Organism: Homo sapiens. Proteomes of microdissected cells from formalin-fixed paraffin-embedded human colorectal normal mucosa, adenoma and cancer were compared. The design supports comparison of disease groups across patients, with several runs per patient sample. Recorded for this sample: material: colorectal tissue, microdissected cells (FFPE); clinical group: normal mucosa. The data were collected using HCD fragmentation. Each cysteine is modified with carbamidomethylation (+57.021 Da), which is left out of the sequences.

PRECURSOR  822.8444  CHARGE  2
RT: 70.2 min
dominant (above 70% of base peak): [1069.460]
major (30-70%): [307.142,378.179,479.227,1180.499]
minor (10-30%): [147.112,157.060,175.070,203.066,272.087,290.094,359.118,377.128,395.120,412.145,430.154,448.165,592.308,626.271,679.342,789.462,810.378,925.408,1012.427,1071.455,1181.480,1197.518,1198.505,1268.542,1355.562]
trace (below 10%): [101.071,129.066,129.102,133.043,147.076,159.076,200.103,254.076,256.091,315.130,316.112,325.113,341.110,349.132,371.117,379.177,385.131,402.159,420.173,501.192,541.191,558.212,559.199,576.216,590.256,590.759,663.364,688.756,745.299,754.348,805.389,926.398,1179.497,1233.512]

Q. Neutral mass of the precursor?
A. The expression (m/z − 1.00728) × 2 evaluates to 1643.674 Da.

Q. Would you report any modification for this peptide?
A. No modification to report.

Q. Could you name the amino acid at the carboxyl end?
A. Lysine (K).

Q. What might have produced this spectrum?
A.
1. SSDSAQGSDMSLTACK	0.99

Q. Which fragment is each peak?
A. y1 = 147.112; y2 = 307.142; y3 = 378.179; y4 = 479.227; y5 = 592.308; y6 = 679.342; y7 = 810.378; y8 = 925.408; y10 = 1069.460; y11 = 1197.518; y12 = 1268.542; b2 = 175.070; b3 = 290.094; b4 = 377.128; b5 = 448.165; b6 = 576.216; y1-H2O = 129.102; y11-H2O = 1179.497; y11-NH3 = 1180.499; y11-H2O²⁺ = 590.256; y12-NH3²⁺ = 626.271; b2-H2O = 157.060; b3-H2O = 272.087; b4-H2O = 359.118; b5-H2O = 430.154; b6-H2O = 558.212; b6-NH3 = 559.199; a2 = 147.076; a4 = 349.132; a5 = 420.173; internal SA = 159.076; internal AQ = 200.103; internal SD = 203.066; internal DSAQ = 402.159; immonium Q = 101.071; immonium C(cam) = 133.043; y11-H2O²⁺ iso1 = 590.759

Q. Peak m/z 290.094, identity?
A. mz=290.094; ion=b3; description=the first 3 residues (SSD), charge 1+

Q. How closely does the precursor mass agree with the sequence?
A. Error in ppm: -1.5 (calculated m/z 822.8456).

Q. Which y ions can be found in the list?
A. y1, y2, y3, y4, y5, y6, y7, y8, y10, y11 and y12.